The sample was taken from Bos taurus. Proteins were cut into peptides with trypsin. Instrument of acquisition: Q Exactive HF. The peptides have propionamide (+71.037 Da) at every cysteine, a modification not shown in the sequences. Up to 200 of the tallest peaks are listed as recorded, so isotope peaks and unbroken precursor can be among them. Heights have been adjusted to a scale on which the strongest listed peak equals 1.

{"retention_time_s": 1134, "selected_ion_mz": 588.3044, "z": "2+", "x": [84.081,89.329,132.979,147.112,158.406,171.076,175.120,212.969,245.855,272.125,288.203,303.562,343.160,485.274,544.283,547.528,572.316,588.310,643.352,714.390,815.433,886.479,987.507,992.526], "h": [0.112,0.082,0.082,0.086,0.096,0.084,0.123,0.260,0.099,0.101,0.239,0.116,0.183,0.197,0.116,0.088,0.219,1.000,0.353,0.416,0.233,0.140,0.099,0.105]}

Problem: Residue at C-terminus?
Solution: It is arginine (R).

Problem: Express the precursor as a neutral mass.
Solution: The calculation (m/z − 1.00728) × 2 returns 1174.594 Da.

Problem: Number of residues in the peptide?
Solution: Number of residues: 12.

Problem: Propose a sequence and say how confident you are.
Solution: TSTATAASPNVR
Confidence: 99%
Lower-ranked matches: none found

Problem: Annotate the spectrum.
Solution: [(714.390, "y7+"), (643.352, "y6+"), (815.433, "y8+"), (572.316, "y5+"), (485.274, "y4+"), (343.160, "b4-H2O+"), (886.479, "y9+"), (175.120, "y1+"), (272.125, "b3-H2O+"), (987.507, "y10+"), (171.076, "b2-H2O+")]

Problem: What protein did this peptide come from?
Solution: Pyruvate carboxylase, mitochondrial (PC, Q29RK2), residues 19 to 30 (shared; other genes: 2).